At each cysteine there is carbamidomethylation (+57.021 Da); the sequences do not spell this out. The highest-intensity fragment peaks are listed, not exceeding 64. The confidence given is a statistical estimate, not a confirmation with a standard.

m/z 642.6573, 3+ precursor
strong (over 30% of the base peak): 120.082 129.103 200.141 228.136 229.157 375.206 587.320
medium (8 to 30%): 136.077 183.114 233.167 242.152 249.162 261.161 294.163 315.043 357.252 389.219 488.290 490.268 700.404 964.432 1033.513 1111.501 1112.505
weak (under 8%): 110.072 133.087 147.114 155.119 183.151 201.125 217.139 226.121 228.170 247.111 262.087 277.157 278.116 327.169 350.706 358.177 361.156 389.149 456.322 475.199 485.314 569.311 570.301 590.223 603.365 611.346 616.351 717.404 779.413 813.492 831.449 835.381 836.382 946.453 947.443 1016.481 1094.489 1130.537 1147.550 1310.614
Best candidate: NLFLQYNSDNNM(+15.99)VKPL
Posterior probability: 0.99
Other candidates: none
Modified residues: oxidation on M12 | Elemental formula: C85H132N22O27S | Bonds covered: 11 of 15 | Source protein: Retinoic acid early transcript 1E (RAET1E, Q8TD07) | Position in protein: 59-74
Fragment annotation: 229.157: y2, 357.252: y3, 456.322: y4, 717.404: y6, 831.449: y7, 1033.513: y9, 1147.550: y10, 1310.614: y11, 228.136: b2, 375.206: b3, 488.290: b4, 616.351: b5, 779.413: b6, 1016.481: y9-NH3, 358.177: b3-NH3, 200.141: a2, 233.167: int(LF-CO), 242.152: int(LQ), 247.111: int(M(+15.99)V), 261.161: int(LF), 262.087: int(NM(+15.99)), 278.116: int(YN), 361.156: int(NM(+15.99)V), 389.219: int(FLQ), 475.199: int(NNM(+15.99)V), 120.082: imm(F), 136.077: imm(Y)

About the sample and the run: The sample material stems from Homo sapiens. Peptide fragmentation: HCD.